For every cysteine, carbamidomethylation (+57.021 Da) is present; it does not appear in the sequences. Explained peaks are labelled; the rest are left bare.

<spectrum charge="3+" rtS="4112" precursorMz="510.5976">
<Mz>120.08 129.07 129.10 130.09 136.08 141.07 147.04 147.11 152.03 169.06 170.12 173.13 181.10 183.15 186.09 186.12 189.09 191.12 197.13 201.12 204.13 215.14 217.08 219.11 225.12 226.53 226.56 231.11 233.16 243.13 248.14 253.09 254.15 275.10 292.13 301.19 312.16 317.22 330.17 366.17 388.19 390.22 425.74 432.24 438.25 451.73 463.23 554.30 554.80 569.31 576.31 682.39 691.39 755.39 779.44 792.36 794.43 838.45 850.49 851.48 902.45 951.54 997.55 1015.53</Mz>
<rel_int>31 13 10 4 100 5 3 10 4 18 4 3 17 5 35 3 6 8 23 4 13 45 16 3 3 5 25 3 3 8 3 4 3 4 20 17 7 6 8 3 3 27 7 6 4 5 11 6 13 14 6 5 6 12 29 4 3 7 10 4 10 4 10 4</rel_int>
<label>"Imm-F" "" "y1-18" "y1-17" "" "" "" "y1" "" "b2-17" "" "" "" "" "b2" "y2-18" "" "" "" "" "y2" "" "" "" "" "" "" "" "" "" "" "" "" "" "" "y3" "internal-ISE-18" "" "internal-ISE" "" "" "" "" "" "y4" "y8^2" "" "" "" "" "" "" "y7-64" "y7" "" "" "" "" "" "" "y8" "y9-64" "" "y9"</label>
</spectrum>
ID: GQISELFGM[Oxidation]IHPGK 0.99
Modified residues: oxidation on M9; Theoretical neutral mass: 1528.7708 Da; Error: +0.1 ppm; Protein match: Peroxiredoxin (CBS1_06530, A0AAE5XBZ0); Measured neutral mass: 1528.771 Da; Order taken from the database: G1-Q2, I3-E5, G8-I10

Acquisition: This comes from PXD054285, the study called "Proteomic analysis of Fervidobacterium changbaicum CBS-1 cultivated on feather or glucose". The analysed material came from Fervidobacterium changbaicum. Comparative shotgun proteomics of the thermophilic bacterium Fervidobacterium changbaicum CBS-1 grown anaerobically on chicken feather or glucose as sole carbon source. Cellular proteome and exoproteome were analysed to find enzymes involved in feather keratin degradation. The sample: strain: CBS-1; genome: CP026721. Enzyme used for proteolysis: trypsin. Mass spectrometer used: Orbitrap Exploris 480.